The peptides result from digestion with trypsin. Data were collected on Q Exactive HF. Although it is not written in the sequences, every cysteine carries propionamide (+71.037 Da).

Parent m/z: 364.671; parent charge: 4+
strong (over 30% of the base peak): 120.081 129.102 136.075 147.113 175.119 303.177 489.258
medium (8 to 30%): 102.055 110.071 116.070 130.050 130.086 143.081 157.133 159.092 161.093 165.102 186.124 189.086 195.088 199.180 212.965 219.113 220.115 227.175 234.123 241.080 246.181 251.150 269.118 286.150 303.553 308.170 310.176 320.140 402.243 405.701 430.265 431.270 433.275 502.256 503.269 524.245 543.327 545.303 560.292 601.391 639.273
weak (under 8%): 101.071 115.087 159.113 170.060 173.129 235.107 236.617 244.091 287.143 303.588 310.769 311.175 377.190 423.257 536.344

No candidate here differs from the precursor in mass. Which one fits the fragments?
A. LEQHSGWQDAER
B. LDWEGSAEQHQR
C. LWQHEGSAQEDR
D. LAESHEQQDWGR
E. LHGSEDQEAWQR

Answer: E

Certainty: 99%
Fragment matches:
ion	m/z
Imm-Q	101.071
Imm-E	102.055
Imm-H	110.071
Imm-W	159.092
y1	175.119
y3-NH3²⁺	236.617
b2	251.150
y2-NH3	286.150
y2	303.177
b3	308.170
b6²⁺	320.140
b4-H2O	377.190
y3	489.258
b5	524.245
y4	560.292
b6	639.273